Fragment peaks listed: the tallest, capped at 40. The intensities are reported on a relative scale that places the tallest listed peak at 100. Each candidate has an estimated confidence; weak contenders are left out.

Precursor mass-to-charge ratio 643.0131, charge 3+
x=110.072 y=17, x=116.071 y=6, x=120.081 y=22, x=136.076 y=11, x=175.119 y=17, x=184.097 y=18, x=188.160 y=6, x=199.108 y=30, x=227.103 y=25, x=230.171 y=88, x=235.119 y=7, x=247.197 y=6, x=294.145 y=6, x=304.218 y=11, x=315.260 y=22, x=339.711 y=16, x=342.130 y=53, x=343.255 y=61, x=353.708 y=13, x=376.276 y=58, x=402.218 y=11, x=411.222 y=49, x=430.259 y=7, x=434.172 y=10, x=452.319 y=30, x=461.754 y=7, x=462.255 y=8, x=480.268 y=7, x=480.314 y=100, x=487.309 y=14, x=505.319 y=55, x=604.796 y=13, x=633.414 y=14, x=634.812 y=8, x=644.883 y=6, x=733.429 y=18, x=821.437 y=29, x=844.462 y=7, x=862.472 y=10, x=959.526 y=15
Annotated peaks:
376.276	y1 +K(tmt)
505.319	y2 +E
733.429	y3 +K(succ)
862.472	y4 +E
959.526	y5 +P
480.268	y5^2+
343.255	b1 +(tmt)-L
480.314	b2 +H
353.708	b4^2+ +PE
821.437	b5 +D
411.222	b5^2+
487.309	y2-H2O
844.462	y4-H2O
402.218	b5-H2O^2+
315.260	a1
452.319	a2
199.108	internal PE-CO
227.103	internal PE
235.119	internal HP
342.130	internal PED
110.072	imm. H
120.081	imm. F
230.171	intact tag
Peptide call: (tmt)-LHPEDFPEK(succ)EK(tmt) (90%)
Modifications: a TMT 6/10/11-plex tag on the N-terminus, succinylation on K9 and a TMT 6/10/11-plex tag on K11
Chemical formula: C82[13C]8H137N17[15N]2O27
Share of listed intensity explained: 82%
Protein: NADH dehydrogenase [ubiquinone] 1 subunit C2 (Ndufc2, Q9CQ54)
Order not shown by the fragments: P3-E4

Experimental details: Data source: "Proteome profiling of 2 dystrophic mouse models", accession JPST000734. Sample organism: Mus musculus. Conditions of this sample: strain: C57BL/6 background; material: tibialis anterior muscle; health: mixed: healthy and Duchenne muscular dystrophy models; multiplexed genotypes: wild type, mdx, mdx52 (3 mice each); fraction: IEF fraction 36. Digestion was done with trypsin. Fragmentation by HCD; spectra measured on Q Exactive.